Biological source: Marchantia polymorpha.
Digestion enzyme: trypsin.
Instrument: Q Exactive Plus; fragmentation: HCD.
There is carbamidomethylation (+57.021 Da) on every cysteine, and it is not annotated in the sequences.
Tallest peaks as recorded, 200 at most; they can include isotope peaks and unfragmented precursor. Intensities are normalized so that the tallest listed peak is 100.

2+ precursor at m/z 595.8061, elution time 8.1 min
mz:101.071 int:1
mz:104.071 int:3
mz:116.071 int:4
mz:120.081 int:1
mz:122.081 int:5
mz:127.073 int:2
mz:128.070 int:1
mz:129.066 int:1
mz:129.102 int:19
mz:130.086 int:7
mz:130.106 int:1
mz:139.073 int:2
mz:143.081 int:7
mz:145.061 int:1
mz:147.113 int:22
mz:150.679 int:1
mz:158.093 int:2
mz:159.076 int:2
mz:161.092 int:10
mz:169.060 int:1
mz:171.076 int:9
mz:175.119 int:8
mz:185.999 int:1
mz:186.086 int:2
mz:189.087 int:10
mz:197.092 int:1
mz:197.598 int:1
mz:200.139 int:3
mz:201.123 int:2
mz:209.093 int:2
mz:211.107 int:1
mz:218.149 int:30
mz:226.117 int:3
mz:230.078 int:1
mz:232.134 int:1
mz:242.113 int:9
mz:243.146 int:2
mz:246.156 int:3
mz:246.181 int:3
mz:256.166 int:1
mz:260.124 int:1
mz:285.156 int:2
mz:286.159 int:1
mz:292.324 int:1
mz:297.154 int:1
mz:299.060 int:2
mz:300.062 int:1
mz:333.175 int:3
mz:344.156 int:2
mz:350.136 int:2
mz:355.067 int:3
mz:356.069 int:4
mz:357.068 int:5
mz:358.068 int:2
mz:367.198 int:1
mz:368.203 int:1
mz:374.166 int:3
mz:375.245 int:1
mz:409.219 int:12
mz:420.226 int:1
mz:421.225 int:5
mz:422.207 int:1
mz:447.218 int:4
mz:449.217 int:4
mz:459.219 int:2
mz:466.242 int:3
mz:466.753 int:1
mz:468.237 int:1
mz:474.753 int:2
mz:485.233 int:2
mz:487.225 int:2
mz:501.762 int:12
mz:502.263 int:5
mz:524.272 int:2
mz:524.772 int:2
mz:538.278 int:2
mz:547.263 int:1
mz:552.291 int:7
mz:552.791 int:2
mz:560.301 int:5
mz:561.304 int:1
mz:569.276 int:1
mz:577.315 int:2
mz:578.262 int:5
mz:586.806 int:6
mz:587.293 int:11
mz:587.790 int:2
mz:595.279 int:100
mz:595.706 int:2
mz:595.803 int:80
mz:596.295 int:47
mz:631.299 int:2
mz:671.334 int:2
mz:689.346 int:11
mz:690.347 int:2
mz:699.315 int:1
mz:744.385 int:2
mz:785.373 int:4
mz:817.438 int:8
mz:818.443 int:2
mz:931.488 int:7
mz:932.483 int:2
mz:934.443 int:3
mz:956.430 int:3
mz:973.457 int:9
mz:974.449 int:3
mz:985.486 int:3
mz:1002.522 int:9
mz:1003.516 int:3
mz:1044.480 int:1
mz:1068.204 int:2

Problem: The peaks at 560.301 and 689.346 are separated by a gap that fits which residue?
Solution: Observed difference: 129.045. Matching residue: glutamate (E). Residue mass: 129.043.

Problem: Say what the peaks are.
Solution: y1-18 129.102 | y1-17 130.086 | y1-18+i 130.106 | y1 147.113 | AN-28 internal 158.093 | a2 161.092 | b2-18 171.076 | AN internal 186.086 | b2 189.087 | y2-18 200.139 | y2-17 201.123 | y2 218.149 | ND internal 230.078 | b3-18 242.113 | NK internal 243.146 | b3 260.124 | y3 333.175 | b4 374.166 | y7(2+) 409.219 | y4 447.218 | y8(2+) 466.242 | b5-17 485.233 | b9(2+) 487.225 | y9(2+) 501.762 | y9(2+)+i 502.263 | y10(2+) 552.291 | y10(2+)+i 552.791 | y5 560.301 | y5+i 561.304 | precursor-17(2+) 587.293 | precursor-17(2+)+i 587.790 | precursor(2+) 595.803 | b6 631.299 | y6-18 671.334 | y6 689.346 | y6+i 690.347 | b7 744.385 | y7 817.438 | y7+i 818.443 | y8 931.488 | y8+i 932.483 | b9-17 956.430 | b9 973.457 | y9-17 985.486 | y9 1002.522 | b10 1044.480

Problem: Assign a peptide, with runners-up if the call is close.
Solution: STANKELNDAK (high)

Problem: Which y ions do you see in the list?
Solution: y1, y2, y3, y4, y5, y6, y7, y8, y9 and y10.

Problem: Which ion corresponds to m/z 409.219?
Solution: The peak at m/z 409.219 belongs to y7(2+), i.e. the last 7 residues (KELNDAK), charge 2+.